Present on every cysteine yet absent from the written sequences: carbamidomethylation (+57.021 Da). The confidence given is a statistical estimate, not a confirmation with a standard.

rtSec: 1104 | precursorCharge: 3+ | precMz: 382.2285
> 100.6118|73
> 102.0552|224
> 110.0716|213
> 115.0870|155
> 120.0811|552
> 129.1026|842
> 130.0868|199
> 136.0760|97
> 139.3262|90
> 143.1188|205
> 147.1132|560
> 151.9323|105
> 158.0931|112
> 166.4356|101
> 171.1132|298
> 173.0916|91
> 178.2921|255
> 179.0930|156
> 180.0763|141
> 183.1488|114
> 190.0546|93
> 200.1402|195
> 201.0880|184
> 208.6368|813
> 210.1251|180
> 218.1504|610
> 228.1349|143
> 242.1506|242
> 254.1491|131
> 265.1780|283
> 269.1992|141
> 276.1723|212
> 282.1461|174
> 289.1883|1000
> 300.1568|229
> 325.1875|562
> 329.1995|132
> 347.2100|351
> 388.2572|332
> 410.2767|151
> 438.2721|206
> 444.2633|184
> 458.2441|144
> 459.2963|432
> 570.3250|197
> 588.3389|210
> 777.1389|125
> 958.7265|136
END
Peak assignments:
y1 +K	147.1132
y2 +A	218.1504
y3 +A	289.1883
y4 +V	388.2572
y5 +A	459.2963
y6 +E	588.3389
b2 +FK	276.1723
b3 +A	347.2100
b4 +P	444.2633
y1-H2O	129.1026
y1-NH3	130.0868
y2-H2O	200.1402
y6-H2O	570.3250
b3-H2O	329.1995
int AV-CO	143.1188
int AV	171.1132
int EA-CO	173.0916
int EA	201.0880
int AVA	242.1506
int EAV-H2O	282.1461
int EAV	300.1568
int KAPL	410.2767
immonium E	102.0552
immonium F	120.0811
Interpretation: FKAPLEAVAAK (near certain, 99%)
Molecular formula: C54H89N13O14; Monoisotopic mass: 1143.6652 Da; Share of listed intensity explained: 63%; Cleavages seen: 9 of 10; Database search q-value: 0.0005; Source protein: Secretoglobin family 1D member 1 (SCGB1D1, O95968); Location: 49-59; Organism: Homo sapiens; Observed mass: 1143.664 Da; Stretches of unproven order: F1-K2

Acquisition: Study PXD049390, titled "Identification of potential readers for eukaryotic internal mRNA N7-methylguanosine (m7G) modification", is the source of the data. Sample: Homo sapiens. Enzymatic digestion was performed using trypsin. The data come from Orbitrap Fusion Lumos.